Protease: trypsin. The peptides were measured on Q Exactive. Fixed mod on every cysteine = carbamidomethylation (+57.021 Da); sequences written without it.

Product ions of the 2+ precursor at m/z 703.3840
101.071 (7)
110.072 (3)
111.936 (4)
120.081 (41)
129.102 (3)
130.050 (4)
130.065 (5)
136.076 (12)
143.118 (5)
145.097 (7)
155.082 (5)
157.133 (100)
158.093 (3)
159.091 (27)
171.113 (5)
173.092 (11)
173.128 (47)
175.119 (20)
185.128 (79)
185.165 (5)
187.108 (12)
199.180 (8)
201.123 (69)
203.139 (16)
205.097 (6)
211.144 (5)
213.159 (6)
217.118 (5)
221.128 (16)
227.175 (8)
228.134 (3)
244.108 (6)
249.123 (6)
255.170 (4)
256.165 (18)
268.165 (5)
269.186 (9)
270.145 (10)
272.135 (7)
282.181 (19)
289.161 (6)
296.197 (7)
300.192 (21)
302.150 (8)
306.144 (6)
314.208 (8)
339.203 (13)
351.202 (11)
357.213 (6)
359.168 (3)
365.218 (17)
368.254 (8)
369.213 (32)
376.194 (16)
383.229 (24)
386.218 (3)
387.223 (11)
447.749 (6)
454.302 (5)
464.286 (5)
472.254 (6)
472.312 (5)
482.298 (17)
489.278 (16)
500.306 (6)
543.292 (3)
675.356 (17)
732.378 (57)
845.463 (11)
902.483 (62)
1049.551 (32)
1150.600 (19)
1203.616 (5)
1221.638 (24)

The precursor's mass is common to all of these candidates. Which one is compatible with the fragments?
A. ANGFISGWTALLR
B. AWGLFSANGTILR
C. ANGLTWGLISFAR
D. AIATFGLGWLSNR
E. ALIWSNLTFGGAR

D, peptide AIATFGLGWLSNR.

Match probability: 0.99
Peak labels:
imm(F) 120.081
GL-CO internal 143.118
AT-CO internal 145.097
AT-H2O internal 155.082
a(2) 157.133
y(1)-NH3 158.093
imm(W) 159.091
GL internal 171.113
AT internal 173.092
LS-CO internal 173.128
y(1) 175.119
b(2) 185.128
LS internal 201.123
FG internal 205.097
TF-CO internal 221.128
GLG internal 228.134
GW internal 244.108
TF internal 249.123
b(3) 256.165
y(2)-NH3 272.135
y(2) 289.161
TFG internal 306.144
b(4)-H2O 339.203
b(4) 357.213
y(3)-NH3 359.168
y(3) 376.194
y(4)-NH3 472.254
y(4) 489.278
b(6)-H2O 543.292
y(5) 675.356
y(6) 732.378
y(7) 845.463
y(8) 902.483
y(9) 1049.551
y(10) 1150.600
y(11)-H2O 1203.616
y(11) 1221.638